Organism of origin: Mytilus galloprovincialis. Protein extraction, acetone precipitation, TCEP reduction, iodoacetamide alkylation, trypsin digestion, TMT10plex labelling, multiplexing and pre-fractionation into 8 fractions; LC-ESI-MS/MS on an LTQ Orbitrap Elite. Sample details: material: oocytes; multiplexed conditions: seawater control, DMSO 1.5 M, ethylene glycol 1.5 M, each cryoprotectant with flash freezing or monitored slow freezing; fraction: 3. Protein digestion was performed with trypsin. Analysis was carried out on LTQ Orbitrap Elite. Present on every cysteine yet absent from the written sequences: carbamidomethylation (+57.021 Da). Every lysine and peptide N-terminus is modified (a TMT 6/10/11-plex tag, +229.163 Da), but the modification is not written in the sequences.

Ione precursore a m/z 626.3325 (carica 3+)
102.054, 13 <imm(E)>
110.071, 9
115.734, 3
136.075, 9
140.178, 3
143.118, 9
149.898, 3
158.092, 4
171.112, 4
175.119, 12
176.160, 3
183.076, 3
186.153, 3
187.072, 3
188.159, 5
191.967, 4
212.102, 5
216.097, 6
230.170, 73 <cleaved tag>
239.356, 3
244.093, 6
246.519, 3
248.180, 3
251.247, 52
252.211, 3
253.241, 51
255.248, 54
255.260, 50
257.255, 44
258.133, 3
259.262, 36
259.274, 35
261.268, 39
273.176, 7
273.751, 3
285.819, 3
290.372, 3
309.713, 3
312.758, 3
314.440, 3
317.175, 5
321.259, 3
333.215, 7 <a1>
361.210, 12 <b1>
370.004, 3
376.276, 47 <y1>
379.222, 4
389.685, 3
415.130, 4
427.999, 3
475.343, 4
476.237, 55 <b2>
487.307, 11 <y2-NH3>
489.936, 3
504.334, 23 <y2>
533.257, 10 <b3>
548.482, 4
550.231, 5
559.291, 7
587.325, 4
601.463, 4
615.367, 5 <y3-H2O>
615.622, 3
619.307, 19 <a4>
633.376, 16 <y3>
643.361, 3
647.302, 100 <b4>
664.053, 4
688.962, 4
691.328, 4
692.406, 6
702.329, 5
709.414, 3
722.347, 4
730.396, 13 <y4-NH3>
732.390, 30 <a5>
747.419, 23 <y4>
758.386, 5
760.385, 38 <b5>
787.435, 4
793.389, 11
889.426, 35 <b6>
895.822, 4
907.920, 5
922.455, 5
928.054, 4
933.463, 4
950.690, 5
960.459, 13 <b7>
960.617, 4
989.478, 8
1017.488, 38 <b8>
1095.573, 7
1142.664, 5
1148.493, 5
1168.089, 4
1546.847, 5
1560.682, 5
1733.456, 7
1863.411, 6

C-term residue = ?
K = lysine.

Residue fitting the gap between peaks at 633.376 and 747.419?
Delta = 114.043; match: asparagine (N) (residue mass 114.043).

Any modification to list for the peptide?
Yes. Modification list: deamidation on N2.

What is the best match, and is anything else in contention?
MN[Deamidated]GNIEAGINEQK (confidence 99%)